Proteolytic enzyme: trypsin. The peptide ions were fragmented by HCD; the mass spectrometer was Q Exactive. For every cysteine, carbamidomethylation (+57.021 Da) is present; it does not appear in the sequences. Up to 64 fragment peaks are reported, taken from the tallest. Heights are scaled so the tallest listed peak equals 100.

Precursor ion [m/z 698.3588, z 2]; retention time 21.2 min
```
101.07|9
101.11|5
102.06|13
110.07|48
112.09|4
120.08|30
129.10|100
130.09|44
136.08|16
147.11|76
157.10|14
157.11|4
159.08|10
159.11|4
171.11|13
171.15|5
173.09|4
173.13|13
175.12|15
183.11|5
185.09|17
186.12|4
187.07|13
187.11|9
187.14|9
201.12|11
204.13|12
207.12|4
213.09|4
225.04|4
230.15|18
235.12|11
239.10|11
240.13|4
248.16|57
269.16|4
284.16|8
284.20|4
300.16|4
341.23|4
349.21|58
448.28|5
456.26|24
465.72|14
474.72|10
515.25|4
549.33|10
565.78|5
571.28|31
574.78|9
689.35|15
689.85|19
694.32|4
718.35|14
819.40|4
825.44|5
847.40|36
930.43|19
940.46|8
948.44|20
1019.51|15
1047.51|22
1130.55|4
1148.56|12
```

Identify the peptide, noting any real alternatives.
RLADDFETVTTK
Confidence: 99%

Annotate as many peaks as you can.
101.11 immonium K, 102.06 immonium E, 112.09 immonium R-NH3, 120.08 immonium F, 129.10 y1-H2O, 130.09 y1-NH3, 147.11 y1, 159.08 int AD-CO, 173.13 int TV-CO, 183.11 int TV-H2O, 187.07 int AD, 201.12 int TV, 230.15 y2-H2O, 248.16 y2, 300.16 int LAD, 341.23 b3, 349.21 y3, 448.28 y4, 456.26 b4, 465.72 b8-H2O++, 474.72 b8++, 515.25 b9-H2O++, 549.33 y5, 565.78 b10-H2O++, 571.28 b5, 574.78 b10++, 689.35 p-H2O++, 689.85 p-H2O++ 13C, 718.35 b6, 819.40 a7, 825.44 y7, 847.40 b7, 930.43 b8-H2O, 940.46 y8, 948.44 b8, 1047.51 b9, 1130.55 b10-H2O, 1148.56 b10

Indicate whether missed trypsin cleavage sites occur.
Missed after R1; count 1.